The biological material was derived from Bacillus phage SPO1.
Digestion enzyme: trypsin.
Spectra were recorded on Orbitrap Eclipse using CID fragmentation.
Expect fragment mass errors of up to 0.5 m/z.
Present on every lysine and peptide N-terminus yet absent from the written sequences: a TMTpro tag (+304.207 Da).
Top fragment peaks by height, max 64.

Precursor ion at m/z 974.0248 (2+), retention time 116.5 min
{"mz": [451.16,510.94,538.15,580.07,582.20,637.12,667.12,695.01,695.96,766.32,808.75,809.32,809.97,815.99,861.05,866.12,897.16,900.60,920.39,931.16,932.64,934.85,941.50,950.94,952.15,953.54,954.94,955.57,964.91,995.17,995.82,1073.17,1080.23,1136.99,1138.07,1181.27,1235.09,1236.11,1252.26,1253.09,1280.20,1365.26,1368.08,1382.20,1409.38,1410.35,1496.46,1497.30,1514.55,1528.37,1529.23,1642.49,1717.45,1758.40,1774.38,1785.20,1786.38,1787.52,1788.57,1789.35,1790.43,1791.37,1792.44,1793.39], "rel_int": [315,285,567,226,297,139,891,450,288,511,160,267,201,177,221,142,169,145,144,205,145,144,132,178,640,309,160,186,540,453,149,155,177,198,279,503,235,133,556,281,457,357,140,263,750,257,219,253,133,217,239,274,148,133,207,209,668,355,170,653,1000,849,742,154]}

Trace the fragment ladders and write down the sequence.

Precursor record: m/z 974.0248 | charge 2+ | neutral mass 1946.035 Da.

Starting from water plus a proton (19.018), the y series reads from the C-terminus:
y1 451.16: +432.14 = K(+304.21)
y2 538.15: +86.99 = S
y4 766.32: +228.17 = a gap, perhaps D + L/I, or E + V, or M + P, or N + N
y5 952.15: +185.83 = W
y? 1252.26: +300.11 = a gap, perhaps H + Y, or N + W
y? 1365.26: +113.00 = L/I
y? 1528.37: +163.11 = Y
Interval from the last y ion to the full peptide (MH+): 418.67 = N with the terminal +304.21

b ladder, read from the N-terminal end, beginning with a proton (1.007):
b2 582.20: +581.19 = a gap, perhaps N + Y, after taking off the terminal +304.21
b3 695.01: +112.81 = L/I
b4 809.32: +114.31 = N
b5 866.12: +56.80 = G
b6 995.17: +129.05 = E
b7 1181.27: +186.10 = W
b8 1280.20: +98.93 = V
b9 1409.38: +129.18 = E
b10 1496.46: +87.08 = S
Gap from the last b ion to MH+ - H2O: 432.57 = K(+304.21)

The matched peptide is NYINGEWVESK, calculated mass 1946.039 Da. Telling L from I takes more than these masses.

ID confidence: 99%
Ion assignments:
mz,ion
451.16,y1
538.15,y2
766.32,y4
952.15,y5
1252.26,y8
1365.26,y9
1528.37,y10
582.20,b2
695.01,b3
809.32,b4
866.12,b5
995.17,b6
1181.27,b7
1280.20,b8
1409.38,b9
1496.46,b10
667.12,y3 or a3
964.91,precursor-18^2+
1253.09,y8 isotope
1410.35,b9 isotope
1497.30,b10 isotope
1529.23,y10 isotope